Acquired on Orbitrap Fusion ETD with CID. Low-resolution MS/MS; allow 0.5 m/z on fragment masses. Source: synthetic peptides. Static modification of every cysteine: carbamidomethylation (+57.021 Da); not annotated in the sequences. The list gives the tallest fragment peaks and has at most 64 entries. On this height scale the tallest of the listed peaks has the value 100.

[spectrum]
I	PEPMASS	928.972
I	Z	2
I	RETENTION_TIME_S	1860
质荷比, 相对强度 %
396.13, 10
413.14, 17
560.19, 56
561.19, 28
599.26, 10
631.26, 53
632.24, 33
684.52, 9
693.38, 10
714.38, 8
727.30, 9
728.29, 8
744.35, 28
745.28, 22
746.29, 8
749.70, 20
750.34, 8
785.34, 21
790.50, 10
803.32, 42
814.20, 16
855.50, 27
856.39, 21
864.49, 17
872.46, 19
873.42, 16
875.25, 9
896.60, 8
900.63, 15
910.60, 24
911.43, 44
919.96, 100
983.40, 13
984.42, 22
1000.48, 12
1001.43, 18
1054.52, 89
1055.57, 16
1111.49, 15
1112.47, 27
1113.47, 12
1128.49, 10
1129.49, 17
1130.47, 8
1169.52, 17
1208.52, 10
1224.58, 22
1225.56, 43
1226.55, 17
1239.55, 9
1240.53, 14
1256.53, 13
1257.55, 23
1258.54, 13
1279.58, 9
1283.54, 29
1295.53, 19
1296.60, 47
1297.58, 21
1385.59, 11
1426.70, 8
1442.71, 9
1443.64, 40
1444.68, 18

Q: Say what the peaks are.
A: 714.38 is y6; 1054.52 is y9 +PNE; 1169.52 is y10 +D; 1283.54 is y11 +N; 864.49 is y15 2+; 803.32 is b7; 1256.53 is b11; 785.34 is b7-H2O; 1239.55 is b11-NH3; 919.96 is parent-H2O 2+; 1055.57 is y9 isotope

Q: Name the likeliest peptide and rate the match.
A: ETNTKNDPNELNNLIK, 99%

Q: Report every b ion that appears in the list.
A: b7 and b11.

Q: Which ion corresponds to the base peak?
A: m/z 919.96 is identified as parent-H2O 2+, representing the whole peptide after loss of water.

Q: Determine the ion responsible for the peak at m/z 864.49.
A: For m/z 864.49, the assignment is y15 2+: the last 15 residues (TNTKNDPNELNNLIK), charge 2+.

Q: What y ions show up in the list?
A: y6, y9, y10, y11 and y15.